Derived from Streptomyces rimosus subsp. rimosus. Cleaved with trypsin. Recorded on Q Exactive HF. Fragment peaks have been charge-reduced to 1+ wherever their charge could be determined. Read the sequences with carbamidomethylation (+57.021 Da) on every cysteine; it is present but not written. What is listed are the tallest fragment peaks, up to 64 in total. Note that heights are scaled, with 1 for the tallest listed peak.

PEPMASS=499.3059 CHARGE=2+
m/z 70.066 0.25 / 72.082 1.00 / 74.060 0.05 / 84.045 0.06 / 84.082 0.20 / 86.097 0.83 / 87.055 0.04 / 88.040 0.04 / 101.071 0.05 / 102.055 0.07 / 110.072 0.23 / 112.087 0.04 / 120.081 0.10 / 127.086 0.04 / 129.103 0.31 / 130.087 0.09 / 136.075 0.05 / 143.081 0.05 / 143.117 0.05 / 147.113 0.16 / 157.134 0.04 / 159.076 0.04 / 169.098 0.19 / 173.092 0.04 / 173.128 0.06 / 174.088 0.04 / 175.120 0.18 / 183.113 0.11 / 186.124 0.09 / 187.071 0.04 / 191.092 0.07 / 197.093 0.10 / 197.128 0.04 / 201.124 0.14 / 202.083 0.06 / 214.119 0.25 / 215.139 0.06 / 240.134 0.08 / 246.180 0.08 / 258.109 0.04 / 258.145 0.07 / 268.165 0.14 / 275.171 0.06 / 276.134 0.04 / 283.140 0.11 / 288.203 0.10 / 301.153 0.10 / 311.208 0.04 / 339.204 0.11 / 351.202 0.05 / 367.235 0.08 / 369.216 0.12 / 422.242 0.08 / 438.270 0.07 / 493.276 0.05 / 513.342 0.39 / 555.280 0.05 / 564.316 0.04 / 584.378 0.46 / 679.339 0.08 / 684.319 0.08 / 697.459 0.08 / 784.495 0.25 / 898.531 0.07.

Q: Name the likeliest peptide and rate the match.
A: VNSIAPAVVK (almost certain, 99%)

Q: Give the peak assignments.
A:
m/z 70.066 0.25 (Imm-P) / 72.082 1.00 (Imm-V) / 74.060 0.05 (n/a) / 84.045 0.06 (n/a) / 84.082 0.20 (Imm-K-NH3) / 86.097 0.83 (Imm-L/I) / 87.055 0.04 (Imm-N) / 88.040 0.04 (n/a) / 101.071 0.05 (n/a) / 102.055 0.07 (n/a) / 110.072 0.23 (n/a) / 112.087 0.04 (n/a) / 120.081 0.10 (n/a) / 127.086 0.04 (n/a) / 129.103 0.31 (y1-H2O) / 130.087 0.09 (y1-NH3) / 136.075 0.05 (n/a) / 143.081 0.05 (n/a) / 143.117 0.05 (n/a) / 147.113 0.16 (y1) / 157.134 0.04 (n/a) / 159.076 0.04 (n/a) / 169.098 0.19 (internal-AP) / 173.092 0.04 (n/a) / 173.128 0.06 (internal-SI-CO) / 174.088 0.04 (internal-NS-CO) / 175.120 0.18 (n/a) / 183.113 0.11 (internal-SI-H2O) / 186.124 0.09 (a2) / 187.071 0.04 (n/a) / 191.092 0.07 (n/a) / 197.093 0.10 (b2-NH3) / 197.128 0.04 (n/a) / 201.124 0.14 (internal-SI) / 202.083 0.06 (internal-NS) / 214.119 0.25 (b2) / 215.139 0.06 (n/a) / 240.134 0.08 (internal-APA) / 246.180 0.08 (y2) / 258.109 0.04 (n/a) / 258.145 0.07 (n/a) / 268.165 0.14 (internal-PAV) / 275.171 0.06 (n/a) / 276.134 0.04 (n/a) / 283.140 0.11 (b3-H2O) / 288.203 0.10 (n/a) / 301.153 0.10 (b3) / 311.208 0.04 (n/a) / 339.204 0.11 (internal-APAV) / 351.202 0.05 (n/a) / 367.235 0.08 (internal-PAVV) / 369.216 0.12 (internal-SIAP) / 422.242 0.08 (n/a) / 438.270 0.07 (n/a) / 493.276 0.05 (n/a) / 513.342 0.39 (y5) / 555.280 0.05 (n/a) / 564.316 0.04 (b6-H2O) / 584.378 0.46 (y6) / 679.339 0.08 (n/a) / 684.319 0.08 (n/a) / 697.459 0.08 (y7) / 784.495 0.25 (y8) / 898.531 0.07 (y9).

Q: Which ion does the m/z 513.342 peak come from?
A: The peak at m/z 513.342 comes from y5, that is, the last 5 residues (PAVVK), charge 1+.

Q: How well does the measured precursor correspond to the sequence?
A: Theoretical m/z 499.3057; mass error +0.5 ppm.

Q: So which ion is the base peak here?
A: m/z 72.082 = Imm-V; the immonium ion of valine.